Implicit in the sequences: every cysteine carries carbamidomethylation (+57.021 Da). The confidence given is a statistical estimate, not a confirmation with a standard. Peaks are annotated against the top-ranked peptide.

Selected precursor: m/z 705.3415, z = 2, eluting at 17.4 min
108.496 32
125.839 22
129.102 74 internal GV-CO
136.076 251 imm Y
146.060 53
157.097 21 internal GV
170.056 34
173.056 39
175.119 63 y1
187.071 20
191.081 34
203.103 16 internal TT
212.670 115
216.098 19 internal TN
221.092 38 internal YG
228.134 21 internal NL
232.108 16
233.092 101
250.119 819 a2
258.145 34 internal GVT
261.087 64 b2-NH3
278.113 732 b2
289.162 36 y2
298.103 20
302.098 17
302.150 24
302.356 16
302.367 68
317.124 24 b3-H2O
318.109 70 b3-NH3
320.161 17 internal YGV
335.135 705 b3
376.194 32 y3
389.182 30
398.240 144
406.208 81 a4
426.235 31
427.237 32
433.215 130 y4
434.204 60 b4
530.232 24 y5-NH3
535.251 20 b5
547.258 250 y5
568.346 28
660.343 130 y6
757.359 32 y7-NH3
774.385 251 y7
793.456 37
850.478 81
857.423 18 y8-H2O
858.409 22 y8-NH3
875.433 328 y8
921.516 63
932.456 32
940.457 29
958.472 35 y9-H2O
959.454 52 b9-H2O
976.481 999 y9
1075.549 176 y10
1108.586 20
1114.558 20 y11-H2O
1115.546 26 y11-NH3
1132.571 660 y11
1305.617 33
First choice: NYGVTTNLNGSNR (confidence 0.99)
Calculated mass: 1408.6695 Da | Mass error: -0.7 ppm | Cleavages seen: 11 of 12 | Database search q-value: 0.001 | Observed mass: 1408.668 Da
Probably mixed in: GDQGEAGPQGLPGPK/2 at m/z 704.35, with b2 173.056, y4 398.240, y6 568.346, y8 793.456, y9 850.478, y10 921.516

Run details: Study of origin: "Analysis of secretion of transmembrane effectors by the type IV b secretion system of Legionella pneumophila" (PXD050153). Sample species: Legionella pneumophila. The protein sample was treated with trypsin for digestion. MS/MS on Q Exactive, fragmentation by HCD.